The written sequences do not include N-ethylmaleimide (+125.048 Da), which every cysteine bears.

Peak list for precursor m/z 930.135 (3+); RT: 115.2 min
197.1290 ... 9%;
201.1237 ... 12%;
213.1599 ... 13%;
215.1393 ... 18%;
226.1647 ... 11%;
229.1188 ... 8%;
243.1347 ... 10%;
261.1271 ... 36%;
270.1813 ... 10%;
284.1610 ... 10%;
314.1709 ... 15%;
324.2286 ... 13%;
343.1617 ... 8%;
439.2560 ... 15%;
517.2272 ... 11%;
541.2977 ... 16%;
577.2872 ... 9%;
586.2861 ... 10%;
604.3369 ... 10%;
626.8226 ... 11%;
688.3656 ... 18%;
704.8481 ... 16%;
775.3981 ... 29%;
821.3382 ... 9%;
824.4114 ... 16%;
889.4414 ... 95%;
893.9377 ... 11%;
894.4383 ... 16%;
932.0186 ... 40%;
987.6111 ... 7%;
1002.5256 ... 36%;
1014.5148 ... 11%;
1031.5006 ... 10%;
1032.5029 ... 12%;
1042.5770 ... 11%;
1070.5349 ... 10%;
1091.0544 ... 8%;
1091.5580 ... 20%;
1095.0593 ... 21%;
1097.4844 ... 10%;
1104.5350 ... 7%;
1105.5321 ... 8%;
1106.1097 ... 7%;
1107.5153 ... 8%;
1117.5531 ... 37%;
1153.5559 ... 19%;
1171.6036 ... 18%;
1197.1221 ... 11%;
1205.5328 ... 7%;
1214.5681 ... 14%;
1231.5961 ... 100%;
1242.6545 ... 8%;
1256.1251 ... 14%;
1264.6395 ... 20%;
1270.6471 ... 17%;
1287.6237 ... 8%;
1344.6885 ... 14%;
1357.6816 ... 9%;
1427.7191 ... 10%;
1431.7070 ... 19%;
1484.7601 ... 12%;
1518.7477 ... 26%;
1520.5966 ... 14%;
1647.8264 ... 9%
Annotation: y2+ +ER(+10) at 314.1709 | y4+ +NL at 541.2977 | y5+ +F at 688.3656 | y6+ +S at 775.3981 | y7+ +N at 889.4414 | y8+ +I at 1002.5256 | y9+ +D at 1117.5531 | y10+ +N at 1231.5961 | y11+ +I at 1344.6885 | y12+ +S at 1431.7070 | y13+ +S at 1518.7477 | y22++ at 1264.6395 | b2+ +IM(ox) at 261.1271 | b7+ at 821.3382 | b9+ +K(+8)I at 1070.5349 | b10++ +T at 586.2861 | b11+ +V at 1270.6471 | b12+ +S at 1357.6816 | b16++ at 893.9377 | y10-NH3+ at 1214.5681 | y22-NH3++ at 1256.1251 | b2-CH4SO+ at 197.1290 | b10-H2O+ at 1153.5559 | b10-H2O++ at 577.2872 | b11-H2O++ at 626.8226 | a11+ at 1242.6545 | TV internal at 201.1237 | IT internal at 215.1393 | DI internal at 229.1188 | LE internal at 243.1347 | IND internal at 343.1617 | b16++ M+1 at 894.4383
Rank 1: IM(ox)QDTDTK(+8)ITVSSINDINSFNLER(+10)
Est. probability: 0.99
Could also be: none
Modifications: oxidation on M2, a heavy SILAC label on K8 and a heavy SILAC label on R24; Molecular formula: C104[13C]12H192N26[15N]6O44S; Monoisotopic mass: 2787.3716 Da; Cleavages seen: 15 of 23; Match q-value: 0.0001; Species: Drosophila melanogaster; Neutral mass: 2787.383 Da

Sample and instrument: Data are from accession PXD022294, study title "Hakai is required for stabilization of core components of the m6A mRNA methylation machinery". Sample species: Drosophila melanogaster. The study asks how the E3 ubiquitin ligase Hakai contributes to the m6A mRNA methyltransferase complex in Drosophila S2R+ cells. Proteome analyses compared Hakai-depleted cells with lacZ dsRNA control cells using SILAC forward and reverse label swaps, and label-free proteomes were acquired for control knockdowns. Conditions of this sample: strain: S2R+; material: cells; silac mix: Hakai knockdown (heavy) vs lacZ control knockdown (light), forward. Digestion was done with trypsin. Mass spectrometer: Q Exactive Plus. Fragmentation method: HCD.